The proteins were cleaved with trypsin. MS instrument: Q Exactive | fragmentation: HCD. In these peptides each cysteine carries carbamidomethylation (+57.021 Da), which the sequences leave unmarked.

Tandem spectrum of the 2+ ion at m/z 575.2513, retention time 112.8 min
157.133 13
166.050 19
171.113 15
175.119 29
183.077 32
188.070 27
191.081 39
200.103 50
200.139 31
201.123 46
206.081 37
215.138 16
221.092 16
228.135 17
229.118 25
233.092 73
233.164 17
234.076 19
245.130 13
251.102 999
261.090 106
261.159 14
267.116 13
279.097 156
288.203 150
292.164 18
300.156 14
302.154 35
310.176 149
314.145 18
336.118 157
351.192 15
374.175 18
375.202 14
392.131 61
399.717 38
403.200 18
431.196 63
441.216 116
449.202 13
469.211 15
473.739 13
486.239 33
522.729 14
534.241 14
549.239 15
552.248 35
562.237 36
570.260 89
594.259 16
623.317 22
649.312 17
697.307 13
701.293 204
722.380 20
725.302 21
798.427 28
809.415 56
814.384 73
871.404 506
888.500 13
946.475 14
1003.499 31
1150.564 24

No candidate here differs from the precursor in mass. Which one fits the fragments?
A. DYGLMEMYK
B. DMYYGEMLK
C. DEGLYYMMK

Option: A; peptide: DYGLMEMYK.

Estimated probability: 0.99
Interpreted peaks: {"internal GL": 171.113, "internal YG": 221.092, "internal LM": 245.130, "a2": 251.102, "b2-H2O": 261.090, "b2": 279.097, "y2-H2O": 292.164, "internal GLM": 302.154, "y2": 310.176, "b3": 336.118, "internal LME": 374.175, "internal MEM": 392.131, "b4-H2O": 431.196, "y3": 441.216, "b4": 449.202, "y4-H2O": 552.248, "b5-H2O": 562.237, "y4": 570.260, "y5": 701.293, "y6": 814.384, "y7": 871.404}